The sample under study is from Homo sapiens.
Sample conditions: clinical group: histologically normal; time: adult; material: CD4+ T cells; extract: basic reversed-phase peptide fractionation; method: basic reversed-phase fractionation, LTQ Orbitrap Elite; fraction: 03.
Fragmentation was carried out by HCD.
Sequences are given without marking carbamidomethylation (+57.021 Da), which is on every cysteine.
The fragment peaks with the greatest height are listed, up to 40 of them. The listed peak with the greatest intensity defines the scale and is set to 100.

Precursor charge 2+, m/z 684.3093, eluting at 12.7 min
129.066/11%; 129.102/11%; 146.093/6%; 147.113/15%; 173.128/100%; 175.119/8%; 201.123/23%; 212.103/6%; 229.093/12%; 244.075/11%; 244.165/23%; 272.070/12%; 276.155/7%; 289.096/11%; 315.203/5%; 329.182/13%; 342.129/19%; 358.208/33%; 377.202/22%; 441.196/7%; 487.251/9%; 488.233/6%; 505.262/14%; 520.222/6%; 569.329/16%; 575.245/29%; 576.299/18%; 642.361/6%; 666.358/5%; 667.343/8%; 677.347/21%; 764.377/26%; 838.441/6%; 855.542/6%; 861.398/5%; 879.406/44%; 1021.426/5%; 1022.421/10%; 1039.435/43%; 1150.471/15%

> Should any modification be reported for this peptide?
Yes, specifically deamidation on N5.

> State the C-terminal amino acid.
K = lysine.

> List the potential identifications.
SLQCN[+0.9840]STAQTEK, probability 99%

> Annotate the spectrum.
173.128	a(2)+
879.406	y(8)+
1039.435	y(9)+
575.245	y(10)-H2O++
764.377	y(7)+
201.123	b(2)+
377.202	y(3)+
677.347	y(6)+
576.299	y(5)+
147.113	y(1)+
1150.471	y(10)-NH3+
505.262	y(4)+
329.182	b(3)+
289.096	int(QC)
129.102	y(1)-H2O+
487.251	y(4)-H2O+
276.155	y(2)+
488.233	y(4)-NH3+
520.222	y(9)++
861.398	y(8)-H2O+
1021.426	y(9)-H2O+